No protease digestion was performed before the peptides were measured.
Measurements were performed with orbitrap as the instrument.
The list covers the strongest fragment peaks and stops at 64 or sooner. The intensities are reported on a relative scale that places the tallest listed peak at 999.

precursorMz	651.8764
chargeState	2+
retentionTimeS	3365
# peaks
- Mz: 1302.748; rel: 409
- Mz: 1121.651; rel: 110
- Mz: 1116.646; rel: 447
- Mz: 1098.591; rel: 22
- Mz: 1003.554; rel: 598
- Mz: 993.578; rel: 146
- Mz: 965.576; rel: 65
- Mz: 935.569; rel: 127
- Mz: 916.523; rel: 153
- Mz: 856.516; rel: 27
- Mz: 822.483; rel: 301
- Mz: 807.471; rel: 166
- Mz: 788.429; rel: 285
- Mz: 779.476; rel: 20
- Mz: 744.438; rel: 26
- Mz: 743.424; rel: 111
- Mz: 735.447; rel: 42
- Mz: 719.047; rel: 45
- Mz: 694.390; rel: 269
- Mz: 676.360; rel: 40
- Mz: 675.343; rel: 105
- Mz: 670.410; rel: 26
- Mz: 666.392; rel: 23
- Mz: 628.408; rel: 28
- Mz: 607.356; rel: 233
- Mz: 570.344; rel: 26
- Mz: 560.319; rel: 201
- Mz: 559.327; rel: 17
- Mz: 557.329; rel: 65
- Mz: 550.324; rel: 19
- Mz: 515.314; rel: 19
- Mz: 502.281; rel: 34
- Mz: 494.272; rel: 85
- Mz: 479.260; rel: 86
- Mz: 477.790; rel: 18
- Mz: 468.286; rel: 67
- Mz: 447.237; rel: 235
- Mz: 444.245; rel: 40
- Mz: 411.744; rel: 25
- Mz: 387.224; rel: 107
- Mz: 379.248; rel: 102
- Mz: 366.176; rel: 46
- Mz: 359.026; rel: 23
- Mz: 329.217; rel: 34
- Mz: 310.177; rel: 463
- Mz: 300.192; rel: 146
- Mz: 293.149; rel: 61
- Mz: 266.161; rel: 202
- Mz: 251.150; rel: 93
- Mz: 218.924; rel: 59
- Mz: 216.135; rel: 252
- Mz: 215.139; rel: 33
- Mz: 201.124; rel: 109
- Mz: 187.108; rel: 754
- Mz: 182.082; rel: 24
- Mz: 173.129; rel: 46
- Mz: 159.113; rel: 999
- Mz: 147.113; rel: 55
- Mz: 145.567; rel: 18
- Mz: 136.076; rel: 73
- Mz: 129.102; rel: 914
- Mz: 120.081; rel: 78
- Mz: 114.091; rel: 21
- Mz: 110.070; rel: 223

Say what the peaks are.
m/z 182.08: y1 +Y
m/z 310.18: y2 +K
m/z 447.24: y3 +H
m/z 560.32: y4 +L
m/z 675.34: y5 +D
m/z 788.43: y6 +I
m/z 916.52: y7 +K
m/z 1003.55: y8 +S
m/z 502.28: y8++
m/z 1116.65: y9 +I
m/z 187.11: b2 +SV
m/z 300.19: b3 +I
m/z 387.22: b4 +S
m/z 515.31: b5 +K
m/z 628.41: b6 +I
m/z 743.42: b7 +D
m/z 856.52: b8 +L
m/z 993.58: b9 +H
m/z 1121.65: b10 +K
m/z 293.15: y2-NH3
m/z 159.11: a2
m/z 965.58: a9
m/z 1302.75: precursor
m/z 173.13: int(IS-CO)
m/z 201.12: int(IS)
m/z 216.14: int(SK)
m/z 251.15: int(LH)
m/z 266.16: int(HK)
m/z 329.22: int(ISK)
m/z 366.18: int(DLH)
m/z 379.25: int(LHK)
m/z 444.25: int(SKID)
m/z 479.26: int(IDLH)
m/z 494.27: int(DLHK)
m/z 110.07: imm H
m/z 136.08: imm Y

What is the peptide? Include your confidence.
SVISKIDLHKY, probability 0.99

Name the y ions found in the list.
y1, y2, y3, y4, y5, y6, y7, y8 and y9.

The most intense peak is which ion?
Peak at m/z 159.113, assigned a2: the first 2 residues (SV), charge 1+, minus CO.

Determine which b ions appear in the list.
b2, b3, b4, b5, b6, b7, b8, b9 and b10.

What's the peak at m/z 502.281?
The peak at m/z 502.281 is y8++: the last 8 residues (SKIDLHKY), charge 2+.